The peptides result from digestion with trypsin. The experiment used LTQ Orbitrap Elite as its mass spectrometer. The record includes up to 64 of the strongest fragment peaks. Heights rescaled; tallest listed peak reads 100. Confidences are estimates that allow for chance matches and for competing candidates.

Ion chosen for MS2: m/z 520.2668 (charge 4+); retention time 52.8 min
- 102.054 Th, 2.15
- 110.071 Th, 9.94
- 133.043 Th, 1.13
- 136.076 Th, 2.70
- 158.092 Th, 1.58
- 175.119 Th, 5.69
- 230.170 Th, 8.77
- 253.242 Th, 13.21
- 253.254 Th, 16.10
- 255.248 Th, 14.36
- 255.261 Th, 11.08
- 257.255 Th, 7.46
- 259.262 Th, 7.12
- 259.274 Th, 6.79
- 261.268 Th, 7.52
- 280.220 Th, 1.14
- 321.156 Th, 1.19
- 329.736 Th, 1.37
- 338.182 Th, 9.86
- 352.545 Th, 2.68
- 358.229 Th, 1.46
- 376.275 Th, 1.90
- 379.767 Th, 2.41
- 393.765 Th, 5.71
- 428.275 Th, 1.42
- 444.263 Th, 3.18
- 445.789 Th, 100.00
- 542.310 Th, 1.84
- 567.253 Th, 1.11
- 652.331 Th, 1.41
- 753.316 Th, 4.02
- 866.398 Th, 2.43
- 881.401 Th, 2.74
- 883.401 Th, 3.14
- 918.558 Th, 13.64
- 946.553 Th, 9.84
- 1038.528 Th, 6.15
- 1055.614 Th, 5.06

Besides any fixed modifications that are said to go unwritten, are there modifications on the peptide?
Yes. The peptide carries the following: a TMT 6/10/11-plex tag on the N-terminus, a TMT 6/10/11-plex tag on K1 and carbamidomethylation on C4.

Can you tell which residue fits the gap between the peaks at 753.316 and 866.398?
The two peaks differ by 113.082; this matches leucine or isoleucine (L/I), residue mass 113.084.

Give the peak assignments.
175.119 (y1 +R); 338.182 (y2 +Y); 567.253 (y4 +ND); 753.316 (y6 +GE); 866.398 (y7 +L); 329.736 (b2^2 +(tmt)-K(tmt)A); 393.765 (b3^2 +Q); 946.553 (b4 +C(cam)); 542.310 (b5^2 +H); 158.092 (y1-NH3); 321.156 (y2-NH3); 918.558 (a4); 102.054 (Imm-E); 110.071 (Imm-H); 133.043 (Imm-C(cam)); 136.076 (Imm-Y); 230.170 (tag ion)

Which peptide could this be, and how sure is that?
- (tmt)-K(tmt)AQC(cam)HELGENDYR - 0.99

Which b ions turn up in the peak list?
b2, b3, b4 and b5.

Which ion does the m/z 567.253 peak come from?
The peak at m/z 567.253 comes from y4, that is, the last 4 residues (NDYR), charge 1+.

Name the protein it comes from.
Choline dehydrogenase (MGAL_10B004822, A0A8B6FLW8), residues 358 to 370.